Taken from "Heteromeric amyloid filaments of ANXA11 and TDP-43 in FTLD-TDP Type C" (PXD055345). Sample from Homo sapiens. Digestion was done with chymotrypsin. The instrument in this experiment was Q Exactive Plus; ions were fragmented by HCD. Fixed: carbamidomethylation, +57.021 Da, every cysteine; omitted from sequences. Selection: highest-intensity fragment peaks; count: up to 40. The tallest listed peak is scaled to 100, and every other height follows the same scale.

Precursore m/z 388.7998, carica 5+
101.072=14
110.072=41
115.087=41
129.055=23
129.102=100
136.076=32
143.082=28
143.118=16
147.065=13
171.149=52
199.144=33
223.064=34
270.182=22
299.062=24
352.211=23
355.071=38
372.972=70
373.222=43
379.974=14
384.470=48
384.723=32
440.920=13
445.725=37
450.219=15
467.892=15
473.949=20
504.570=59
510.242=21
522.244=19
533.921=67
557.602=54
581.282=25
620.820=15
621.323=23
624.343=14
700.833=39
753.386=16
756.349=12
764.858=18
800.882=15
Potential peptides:
1. VVAAAQCGRHHEKRASY (confidence 0.99)
Mods: only the fixed ones
Formula: C81H130N30O24S
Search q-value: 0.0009
Source protein: Deaminated glutathione amidase (NIT1, Q86X76)
Residues: 253-269
Precursor neutral mass: 1938.963 Da
Order not fixed by the main ion series: G8-H10, K13-Y17
Peak annotations:
ion	m/z
imm(Q)	101.07
imm(H)	110.07
int(AA-CO)	115.09
imm(Y)	136.08
int(AA)	143.08
a2	171.15
b2	199.14
b3	270.18
y7²⁺	445.73
y12³⁺	510.24
y13³⁺	533.92
y14³⁺	557.60
y15³⁺	581.28
y10²⁺	620.82
y10²⁺ iso1	621.32
y5	624.34
y11²⁺	700.83
y6	753.39
y12-NH3²⁺	756.35
y12²⁺	764.86